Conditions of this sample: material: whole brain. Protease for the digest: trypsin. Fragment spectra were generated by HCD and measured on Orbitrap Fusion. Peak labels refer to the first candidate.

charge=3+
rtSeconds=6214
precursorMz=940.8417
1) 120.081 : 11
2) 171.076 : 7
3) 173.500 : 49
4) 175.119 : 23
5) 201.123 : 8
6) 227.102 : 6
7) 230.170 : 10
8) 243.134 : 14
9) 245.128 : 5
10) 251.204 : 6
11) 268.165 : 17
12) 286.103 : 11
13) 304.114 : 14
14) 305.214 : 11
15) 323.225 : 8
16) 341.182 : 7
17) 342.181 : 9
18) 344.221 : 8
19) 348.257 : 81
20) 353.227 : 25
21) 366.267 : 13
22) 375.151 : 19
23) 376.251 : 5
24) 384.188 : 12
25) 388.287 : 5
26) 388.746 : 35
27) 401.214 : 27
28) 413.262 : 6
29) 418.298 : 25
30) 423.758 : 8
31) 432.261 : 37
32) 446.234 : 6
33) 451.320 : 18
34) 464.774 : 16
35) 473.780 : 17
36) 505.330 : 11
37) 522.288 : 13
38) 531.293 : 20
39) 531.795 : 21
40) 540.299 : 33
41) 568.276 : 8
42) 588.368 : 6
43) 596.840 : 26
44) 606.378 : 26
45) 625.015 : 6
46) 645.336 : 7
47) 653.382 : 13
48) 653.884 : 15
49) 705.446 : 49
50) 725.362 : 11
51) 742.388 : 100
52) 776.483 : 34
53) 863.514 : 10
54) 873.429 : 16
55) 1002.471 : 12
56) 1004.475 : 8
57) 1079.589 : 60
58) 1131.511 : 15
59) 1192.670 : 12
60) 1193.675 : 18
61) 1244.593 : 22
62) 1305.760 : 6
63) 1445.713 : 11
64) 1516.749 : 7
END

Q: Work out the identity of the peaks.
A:
m/z 120.081: imm F
m/z 175.119: y1
m/z 201.123: TV internal
m/z 227.102: PE internal
m/z 243.134: LE internal
m/z 245.128: PF internal
m/z 286.103: STD-H2O internal
m/z 304.114: STD internal
m/z 305.214: whole tag
m/z 342.181: PPF internal
m/z 375.151: ASTD internal
m/z 384.188: y3-NH3
m/z 401.214: y3
m/z 418.298: b1
m/z 505.330: b2
m/z 568.276: PPFPE internal
m/z 588.368: b3-H2O
m/z 606.378: b3
m/z 645.336: y5
m/z 705.446: b4
m/z 725.362: y6-NH3
m/z 742.388: y6
m/z 776.483: b5
m/z 863.514: b6
m/z 873.429: y7
m/z 1002.471: y8
m/z 1079.589: b8
m/z 1131.511: y9
m/z 1192.670: b9
m/z 1244.593: y10
m/z 1305.760: b10

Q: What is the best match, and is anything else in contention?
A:
- (tmtpro)-LSTVASTDILATVLEEMPPFPER	secure

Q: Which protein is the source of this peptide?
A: AP-2 complex subunit alpha-2 (Ap2a2, P18484), residues 585 to 607.

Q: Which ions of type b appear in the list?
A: b1, b2, b3, b4, b5, b6, b8, b9 and b10.

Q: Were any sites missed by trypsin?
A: No, none.

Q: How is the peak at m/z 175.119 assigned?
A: m/z 175.119 is identified as y1, representing the last residue (R), charge 1+.